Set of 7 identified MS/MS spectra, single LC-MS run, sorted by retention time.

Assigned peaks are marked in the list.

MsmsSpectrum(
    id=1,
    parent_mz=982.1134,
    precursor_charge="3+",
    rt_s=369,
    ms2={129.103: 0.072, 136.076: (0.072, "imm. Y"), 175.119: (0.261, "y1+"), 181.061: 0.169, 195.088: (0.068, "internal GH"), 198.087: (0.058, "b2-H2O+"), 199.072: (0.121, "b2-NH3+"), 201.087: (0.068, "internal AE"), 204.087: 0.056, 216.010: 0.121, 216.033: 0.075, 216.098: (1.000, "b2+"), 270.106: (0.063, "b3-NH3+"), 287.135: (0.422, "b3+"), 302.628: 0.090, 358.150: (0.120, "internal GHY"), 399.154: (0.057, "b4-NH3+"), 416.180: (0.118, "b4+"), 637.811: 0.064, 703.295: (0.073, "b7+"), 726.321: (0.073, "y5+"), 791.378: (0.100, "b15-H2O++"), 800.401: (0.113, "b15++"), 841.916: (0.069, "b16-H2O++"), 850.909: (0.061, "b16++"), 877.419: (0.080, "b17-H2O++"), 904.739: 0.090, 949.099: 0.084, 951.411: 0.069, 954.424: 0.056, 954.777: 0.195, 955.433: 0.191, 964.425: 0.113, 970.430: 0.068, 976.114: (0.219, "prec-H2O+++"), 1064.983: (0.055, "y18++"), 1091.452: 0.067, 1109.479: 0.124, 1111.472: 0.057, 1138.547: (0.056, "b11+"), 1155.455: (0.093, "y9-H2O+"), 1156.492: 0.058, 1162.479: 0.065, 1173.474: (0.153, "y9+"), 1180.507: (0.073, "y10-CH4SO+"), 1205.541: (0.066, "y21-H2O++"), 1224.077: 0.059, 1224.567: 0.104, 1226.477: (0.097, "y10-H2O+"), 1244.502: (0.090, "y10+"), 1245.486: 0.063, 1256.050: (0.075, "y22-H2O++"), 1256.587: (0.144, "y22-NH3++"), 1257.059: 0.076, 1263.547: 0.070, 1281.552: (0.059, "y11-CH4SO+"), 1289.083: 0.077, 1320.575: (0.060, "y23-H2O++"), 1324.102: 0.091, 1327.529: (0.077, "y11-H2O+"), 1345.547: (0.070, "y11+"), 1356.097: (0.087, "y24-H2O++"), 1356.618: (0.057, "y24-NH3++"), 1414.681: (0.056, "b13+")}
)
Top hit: SQAETGEIKGHYLNATAGTC(+57.02)EEM(+15.99)M(+15.99)KR
Confidence in the match: 90%

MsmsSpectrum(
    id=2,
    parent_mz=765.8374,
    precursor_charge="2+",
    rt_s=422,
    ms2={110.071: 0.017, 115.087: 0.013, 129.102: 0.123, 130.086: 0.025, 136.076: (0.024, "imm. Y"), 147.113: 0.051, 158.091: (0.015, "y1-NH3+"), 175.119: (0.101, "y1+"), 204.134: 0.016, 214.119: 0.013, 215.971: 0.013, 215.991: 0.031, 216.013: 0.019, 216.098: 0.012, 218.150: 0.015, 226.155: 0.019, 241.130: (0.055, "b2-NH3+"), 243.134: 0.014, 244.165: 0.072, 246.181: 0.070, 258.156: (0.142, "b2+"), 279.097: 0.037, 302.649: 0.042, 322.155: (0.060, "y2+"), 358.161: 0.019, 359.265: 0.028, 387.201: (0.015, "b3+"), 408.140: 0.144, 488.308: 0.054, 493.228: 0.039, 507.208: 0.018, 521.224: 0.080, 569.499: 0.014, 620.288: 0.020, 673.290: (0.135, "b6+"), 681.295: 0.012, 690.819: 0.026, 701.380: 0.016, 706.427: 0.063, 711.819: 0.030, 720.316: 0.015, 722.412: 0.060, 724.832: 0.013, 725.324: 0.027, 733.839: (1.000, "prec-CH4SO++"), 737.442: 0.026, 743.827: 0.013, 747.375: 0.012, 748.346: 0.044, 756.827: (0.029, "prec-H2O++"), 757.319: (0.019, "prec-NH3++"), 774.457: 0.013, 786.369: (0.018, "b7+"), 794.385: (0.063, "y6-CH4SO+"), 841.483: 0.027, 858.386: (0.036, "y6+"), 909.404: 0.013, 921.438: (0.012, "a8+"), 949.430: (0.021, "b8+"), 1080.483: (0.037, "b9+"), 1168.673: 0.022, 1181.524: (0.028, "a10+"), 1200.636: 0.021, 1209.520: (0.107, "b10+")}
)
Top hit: TREGNDLYMEM(+15.99)R
Confidence in the match: 99%

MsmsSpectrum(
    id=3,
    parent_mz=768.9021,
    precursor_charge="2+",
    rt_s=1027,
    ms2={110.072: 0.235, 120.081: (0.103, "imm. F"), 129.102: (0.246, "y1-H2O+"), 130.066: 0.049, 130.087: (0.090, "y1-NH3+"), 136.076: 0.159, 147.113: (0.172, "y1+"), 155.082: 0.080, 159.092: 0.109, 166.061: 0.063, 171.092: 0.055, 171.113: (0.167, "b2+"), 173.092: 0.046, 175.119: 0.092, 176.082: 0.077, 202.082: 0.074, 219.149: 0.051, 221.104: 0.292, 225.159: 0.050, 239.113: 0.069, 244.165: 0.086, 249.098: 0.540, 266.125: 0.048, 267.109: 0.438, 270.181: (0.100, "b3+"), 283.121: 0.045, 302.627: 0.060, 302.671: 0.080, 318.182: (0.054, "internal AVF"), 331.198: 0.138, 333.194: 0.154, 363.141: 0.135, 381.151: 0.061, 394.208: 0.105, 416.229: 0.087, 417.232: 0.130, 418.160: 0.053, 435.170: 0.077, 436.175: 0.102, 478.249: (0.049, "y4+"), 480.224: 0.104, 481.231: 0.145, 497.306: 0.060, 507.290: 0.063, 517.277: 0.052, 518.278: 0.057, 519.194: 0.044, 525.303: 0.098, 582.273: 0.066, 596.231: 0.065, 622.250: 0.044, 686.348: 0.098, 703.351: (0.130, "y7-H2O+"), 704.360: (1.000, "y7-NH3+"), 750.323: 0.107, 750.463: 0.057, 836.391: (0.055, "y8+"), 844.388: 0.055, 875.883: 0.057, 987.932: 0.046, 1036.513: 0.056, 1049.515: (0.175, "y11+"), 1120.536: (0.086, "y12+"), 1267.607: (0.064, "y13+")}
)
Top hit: VAVFAGGVDTAATETK
Confidence in the match: 90%

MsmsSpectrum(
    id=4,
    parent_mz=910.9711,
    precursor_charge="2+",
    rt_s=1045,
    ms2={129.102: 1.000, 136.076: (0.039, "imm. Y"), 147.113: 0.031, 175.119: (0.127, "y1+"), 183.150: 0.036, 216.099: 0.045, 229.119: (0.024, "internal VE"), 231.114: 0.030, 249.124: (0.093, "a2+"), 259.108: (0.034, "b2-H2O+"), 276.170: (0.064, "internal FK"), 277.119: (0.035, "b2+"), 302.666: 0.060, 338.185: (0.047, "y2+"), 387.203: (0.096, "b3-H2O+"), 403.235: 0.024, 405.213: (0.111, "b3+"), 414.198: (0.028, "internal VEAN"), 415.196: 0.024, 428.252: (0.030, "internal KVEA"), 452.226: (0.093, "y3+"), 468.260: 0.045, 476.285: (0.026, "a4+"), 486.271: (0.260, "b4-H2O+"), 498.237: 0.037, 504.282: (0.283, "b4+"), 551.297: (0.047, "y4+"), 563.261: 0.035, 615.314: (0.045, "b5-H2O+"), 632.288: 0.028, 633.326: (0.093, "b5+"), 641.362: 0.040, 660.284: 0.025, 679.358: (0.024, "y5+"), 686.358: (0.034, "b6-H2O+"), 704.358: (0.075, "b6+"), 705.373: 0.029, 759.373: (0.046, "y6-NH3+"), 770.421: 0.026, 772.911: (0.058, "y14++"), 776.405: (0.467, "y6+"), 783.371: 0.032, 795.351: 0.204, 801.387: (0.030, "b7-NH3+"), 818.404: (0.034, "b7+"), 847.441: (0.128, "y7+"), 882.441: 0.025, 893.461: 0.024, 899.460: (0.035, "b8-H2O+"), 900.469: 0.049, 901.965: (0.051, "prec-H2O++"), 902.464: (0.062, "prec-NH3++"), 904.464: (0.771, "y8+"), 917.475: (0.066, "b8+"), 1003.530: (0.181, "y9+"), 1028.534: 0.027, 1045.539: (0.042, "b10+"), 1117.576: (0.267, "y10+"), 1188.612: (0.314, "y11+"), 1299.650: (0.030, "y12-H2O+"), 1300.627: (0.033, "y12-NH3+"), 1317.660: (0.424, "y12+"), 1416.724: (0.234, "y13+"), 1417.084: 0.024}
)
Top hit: EFKVEANVGAPQVNYR
Confidence in the match: 99%

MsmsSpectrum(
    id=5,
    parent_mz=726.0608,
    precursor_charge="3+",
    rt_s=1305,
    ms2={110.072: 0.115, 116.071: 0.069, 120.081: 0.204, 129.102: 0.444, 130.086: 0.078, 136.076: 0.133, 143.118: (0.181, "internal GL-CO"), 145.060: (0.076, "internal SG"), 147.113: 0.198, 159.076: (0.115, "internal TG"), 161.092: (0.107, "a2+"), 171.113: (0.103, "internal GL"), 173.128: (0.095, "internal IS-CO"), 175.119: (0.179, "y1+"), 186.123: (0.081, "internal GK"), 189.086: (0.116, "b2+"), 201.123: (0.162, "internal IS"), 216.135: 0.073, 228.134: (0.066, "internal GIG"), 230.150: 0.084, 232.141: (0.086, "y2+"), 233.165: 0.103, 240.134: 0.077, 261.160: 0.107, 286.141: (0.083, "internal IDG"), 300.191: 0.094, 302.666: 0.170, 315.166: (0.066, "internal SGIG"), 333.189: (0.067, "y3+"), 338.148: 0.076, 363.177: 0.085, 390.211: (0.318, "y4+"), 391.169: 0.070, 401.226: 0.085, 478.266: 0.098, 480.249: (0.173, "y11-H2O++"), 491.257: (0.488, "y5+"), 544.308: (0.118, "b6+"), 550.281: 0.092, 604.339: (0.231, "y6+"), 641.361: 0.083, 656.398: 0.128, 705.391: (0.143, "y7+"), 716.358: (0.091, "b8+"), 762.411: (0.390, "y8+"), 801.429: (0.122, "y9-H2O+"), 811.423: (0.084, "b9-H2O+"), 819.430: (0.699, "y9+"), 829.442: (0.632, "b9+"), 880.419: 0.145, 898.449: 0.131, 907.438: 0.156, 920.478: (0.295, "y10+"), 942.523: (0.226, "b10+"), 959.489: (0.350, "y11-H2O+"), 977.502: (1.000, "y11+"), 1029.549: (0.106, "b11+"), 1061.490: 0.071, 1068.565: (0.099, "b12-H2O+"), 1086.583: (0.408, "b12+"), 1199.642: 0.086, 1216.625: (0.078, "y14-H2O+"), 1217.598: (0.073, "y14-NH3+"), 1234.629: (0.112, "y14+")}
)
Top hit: STGGKIDGLISGIGTGGTITGTGR
Confidence in the match: 99%

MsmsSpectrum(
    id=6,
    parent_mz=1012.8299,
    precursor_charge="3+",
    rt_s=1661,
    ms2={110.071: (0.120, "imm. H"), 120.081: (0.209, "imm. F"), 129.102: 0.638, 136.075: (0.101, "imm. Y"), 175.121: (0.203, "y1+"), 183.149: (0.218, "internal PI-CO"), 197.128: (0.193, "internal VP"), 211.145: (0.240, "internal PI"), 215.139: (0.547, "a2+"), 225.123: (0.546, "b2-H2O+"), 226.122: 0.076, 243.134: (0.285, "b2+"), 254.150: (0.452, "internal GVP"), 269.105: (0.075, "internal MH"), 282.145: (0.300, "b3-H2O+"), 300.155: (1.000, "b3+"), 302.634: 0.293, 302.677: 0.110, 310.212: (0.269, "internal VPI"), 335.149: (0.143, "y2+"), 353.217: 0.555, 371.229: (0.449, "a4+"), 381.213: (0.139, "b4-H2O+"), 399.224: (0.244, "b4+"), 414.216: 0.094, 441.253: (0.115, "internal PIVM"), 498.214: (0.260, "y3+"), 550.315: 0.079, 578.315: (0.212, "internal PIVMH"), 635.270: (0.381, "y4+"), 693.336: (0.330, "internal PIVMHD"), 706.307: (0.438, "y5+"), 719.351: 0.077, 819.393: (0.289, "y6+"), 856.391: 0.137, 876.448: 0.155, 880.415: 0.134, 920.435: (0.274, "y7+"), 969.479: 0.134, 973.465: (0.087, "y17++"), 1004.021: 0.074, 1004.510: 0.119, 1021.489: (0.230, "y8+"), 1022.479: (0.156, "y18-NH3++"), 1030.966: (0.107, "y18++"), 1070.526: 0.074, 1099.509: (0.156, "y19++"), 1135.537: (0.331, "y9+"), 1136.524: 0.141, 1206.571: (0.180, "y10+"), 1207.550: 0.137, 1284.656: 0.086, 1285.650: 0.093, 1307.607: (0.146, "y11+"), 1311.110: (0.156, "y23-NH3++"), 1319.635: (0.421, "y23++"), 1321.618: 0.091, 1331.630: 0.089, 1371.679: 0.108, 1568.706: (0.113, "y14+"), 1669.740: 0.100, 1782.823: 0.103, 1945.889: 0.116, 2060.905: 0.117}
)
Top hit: ELGVPIVMHDYLTGGFTANTTLAHYC(+57.02)R
Confidence in the match: 99%

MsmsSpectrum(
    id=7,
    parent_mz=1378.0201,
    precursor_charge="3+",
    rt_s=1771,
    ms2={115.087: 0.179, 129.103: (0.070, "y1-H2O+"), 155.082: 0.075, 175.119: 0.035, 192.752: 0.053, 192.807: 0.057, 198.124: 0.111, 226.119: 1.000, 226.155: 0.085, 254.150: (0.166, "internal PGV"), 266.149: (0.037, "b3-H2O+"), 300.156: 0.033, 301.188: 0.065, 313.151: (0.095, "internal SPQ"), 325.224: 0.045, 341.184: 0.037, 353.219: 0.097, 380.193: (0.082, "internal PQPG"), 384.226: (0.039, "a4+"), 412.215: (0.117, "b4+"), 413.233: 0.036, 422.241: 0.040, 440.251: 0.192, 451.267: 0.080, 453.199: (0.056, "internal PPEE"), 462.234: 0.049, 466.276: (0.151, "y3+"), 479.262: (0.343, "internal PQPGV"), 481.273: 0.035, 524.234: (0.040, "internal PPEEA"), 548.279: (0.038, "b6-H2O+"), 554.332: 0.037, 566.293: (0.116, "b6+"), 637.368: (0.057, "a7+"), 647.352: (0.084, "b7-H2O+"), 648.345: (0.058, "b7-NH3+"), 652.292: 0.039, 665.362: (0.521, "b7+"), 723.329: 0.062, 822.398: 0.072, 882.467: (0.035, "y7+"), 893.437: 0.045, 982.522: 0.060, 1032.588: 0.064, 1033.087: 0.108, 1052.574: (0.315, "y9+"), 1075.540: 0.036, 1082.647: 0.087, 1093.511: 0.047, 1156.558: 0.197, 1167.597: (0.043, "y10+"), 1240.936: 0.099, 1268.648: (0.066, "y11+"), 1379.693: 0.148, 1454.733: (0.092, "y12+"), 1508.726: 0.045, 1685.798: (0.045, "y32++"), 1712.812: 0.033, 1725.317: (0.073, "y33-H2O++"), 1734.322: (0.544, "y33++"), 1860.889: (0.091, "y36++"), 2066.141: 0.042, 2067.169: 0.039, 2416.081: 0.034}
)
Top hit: VSPQPGVPPEEAGAAVAAESSTGTWTTVWTDGLTSLDRYK
Confidence in the match: 90%

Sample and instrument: This one is from Brachypodium distachyon. The study looks for proteins that interact with the Brachypodium distachyon Regulator of Stress and Flowering protein (BdRFS) in healthy leaf tissue. An N-terminally His-SUMO-tagged BdRFS, truncated by its first 45 residues to make it soluble, was used as bait for co-immunoprecipitation, and the eluted proteins were identified by LC-MS/MS. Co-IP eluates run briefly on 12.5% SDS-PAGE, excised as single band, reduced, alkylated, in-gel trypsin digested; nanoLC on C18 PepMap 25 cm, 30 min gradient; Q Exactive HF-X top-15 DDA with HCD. Conditions of this sample: material: leaf; health: healthy; extract: co-immunoprecipitation eluate, in-gel trypsin digest. The proteins were cleaved with trypsin. Fragment ions were generated by HCD.